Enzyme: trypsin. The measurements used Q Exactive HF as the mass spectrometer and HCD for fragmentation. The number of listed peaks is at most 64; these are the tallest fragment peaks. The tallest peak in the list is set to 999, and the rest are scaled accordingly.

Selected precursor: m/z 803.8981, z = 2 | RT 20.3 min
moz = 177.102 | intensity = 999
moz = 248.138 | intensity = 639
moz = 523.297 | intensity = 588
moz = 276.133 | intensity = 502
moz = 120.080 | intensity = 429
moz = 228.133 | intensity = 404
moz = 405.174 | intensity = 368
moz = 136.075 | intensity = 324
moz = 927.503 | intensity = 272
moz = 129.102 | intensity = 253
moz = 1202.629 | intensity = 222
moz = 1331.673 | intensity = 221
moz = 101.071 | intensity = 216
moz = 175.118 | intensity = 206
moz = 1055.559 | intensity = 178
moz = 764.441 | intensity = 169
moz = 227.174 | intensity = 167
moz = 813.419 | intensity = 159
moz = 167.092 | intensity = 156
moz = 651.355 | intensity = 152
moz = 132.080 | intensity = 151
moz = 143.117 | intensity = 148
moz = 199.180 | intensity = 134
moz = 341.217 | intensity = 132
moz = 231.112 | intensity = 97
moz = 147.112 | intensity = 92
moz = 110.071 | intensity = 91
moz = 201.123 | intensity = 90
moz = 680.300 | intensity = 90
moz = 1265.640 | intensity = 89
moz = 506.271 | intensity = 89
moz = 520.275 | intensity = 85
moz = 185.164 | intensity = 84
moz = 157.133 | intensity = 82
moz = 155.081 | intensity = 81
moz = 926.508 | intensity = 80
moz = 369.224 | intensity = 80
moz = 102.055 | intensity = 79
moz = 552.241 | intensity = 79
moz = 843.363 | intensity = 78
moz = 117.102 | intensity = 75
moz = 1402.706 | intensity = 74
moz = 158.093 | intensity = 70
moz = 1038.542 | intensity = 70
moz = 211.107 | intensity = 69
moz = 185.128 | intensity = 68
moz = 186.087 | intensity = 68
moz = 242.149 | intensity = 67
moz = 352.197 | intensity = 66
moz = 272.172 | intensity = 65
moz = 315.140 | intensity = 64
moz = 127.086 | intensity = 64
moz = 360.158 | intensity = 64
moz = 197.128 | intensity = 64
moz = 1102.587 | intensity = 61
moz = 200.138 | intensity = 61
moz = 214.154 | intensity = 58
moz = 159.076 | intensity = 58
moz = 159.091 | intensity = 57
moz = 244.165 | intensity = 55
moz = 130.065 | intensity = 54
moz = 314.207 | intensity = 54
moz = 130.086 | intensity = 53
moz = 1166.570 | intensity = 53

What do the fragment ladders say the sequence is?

The 2+ precursor ion, m/z 803.8981, has neutral mass 1605.782 Da.

y series, C-terminal end first, starting from the mass of water plus a proton (19.018):
y1 175.118: +156.100 = R
y2 272.172: +97.054 = P
y3 369.224: +97.052 = P
y5 523.297: +154.073 = a gap (could be G + P, in either order)
y6 651.355: +128.058 = Q
y7 764.441: +113.086 = L/I
y8 927.503: +163.062 = Y
y9 1055.559: +128.056 = Q
y10 1202.629: +147.070 = F
y11 1331.673: +129.044 = E
y12 1402.706: +71.033 = A
Interval from the last y ion to the full peptide (MH+): 204.08 = F with the terminal +57.02

b ladder, read from the N-terminal end, beginning with a proton (1.007):
b2 276.133: +275.126 = a gap (could be F + Q, or K + M(+15.99), in either order)
b3 405.174: +129.041 = E
b4 552.241: +147.067 = F
b5 680.300: +128.059 = Q
b6 843.363: +163.063 = Y

That gives [Carbamidomethyl]-FAEFQYLQ[gap 154.073]PPR; these steps do not settle the rest. L = Leu or Ile.

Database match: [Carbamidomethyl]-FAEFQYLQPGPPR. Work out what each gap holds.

154.073 Da is PG, whose residues add up to 154.074.
Whole peptide: calculated 1605.794 Da, measured 1605.782.

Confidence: high
Explained peaks:
imm. Q: 101.071
imm. E: 102.055
imm. F: 120.080
int. PG-28: 127.086
imm. Y: 136.075
int. PG: 155.081
y1-17: 158.093
y1: 175.118
a1: 177.102
int. LQ-28: 214.154
int. LQ: 242.149
a2: 248.138
y2: 272.172
b2: 276.133
y3-17: 352.197
y3: 369.224
b3: 405.174
y5-17: 506.271
y5: 523.297
b4: 552.241
y6: 651.355
b5: 680.300
y7: 764.441
b6: 843.363
y8: 927.503
y9-17: 1038.542
y9: 1055.559
y10: 1202.629
y11: 1331.673
y12: 1402.706